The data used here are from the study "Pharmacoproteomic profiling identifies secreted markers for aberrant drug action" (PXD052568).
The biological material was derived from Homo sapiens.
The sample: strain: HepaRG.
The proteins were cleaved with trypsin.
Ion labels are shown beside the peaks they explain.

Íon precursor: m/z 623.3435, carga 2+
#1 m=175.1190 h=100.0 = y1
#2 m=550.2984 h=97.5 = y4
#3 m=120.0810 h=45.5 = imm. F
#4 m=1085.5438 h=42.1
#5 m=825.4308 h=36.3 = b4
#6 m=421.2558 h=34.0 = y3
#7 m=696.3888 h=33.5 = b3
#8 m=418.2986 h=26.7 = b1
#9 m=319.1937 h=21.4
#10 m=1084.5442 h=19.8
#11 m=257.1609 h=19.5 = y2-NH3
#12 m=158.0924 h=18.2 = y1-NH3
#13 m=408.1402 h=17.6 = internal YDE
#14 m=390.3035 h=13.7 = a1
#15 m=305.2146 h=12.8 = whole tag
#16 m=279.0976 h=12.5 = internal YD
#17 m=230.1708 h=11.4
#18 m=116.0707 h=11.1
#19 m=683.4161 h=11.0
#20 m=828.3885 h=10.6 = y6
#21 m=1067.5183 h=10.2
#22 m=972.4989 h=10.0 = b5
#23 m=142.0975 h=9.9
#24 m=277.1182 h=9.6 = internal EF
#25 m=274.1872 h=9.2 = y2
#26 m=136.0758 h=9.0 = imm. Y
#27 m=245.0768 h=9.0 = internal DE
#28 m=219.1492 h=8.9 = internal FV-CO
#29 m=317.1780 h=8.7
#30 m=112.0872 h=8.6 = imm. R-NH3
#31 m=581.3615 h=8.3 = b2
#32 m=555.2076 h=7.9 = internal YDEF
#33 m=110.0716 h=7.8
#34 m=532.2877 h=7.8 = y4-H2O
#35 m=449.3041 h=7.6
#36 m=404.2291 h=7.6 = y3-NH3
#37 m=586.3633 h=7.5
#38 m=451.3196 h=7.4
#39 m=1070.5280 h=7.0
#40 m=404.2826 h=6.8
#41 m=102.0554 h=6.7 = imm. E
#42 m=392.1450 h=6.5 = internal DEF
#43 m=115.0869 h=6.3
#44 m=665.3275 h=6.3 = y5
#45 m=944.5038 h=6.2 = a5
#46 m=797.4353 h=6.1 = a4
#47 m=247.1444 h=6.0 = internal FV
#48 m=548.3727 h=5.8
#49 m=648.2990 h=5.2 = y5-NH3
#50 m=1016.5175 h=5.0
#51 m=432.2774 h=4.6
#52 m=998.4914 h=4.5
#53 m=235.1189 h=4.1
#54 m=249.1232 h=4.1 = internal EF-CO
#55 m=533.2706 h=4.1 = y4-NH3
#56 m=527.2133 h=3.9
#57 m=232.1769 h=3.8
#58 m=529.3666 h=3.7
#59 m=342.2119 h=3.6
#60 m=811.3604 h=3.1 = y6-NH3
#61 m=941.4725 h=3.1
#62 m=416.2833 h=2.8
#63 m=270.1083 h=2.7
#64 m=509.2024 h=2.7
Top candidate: [+304.2071]-IYDEFVR (prob. 99%)
Molecular formula: C52[13C]7H89N11[15N]2O16
Theoretical neutral mass: 1244.6726 Da
Cleavages seen: 6 of 6
Source protein: Aldehyde dehydrogenase 1A1 (ALDH1A1, P00352)
Location: 315-321
Protein's organism: Homo sapiens
Specificity: one end was not made by the enzyme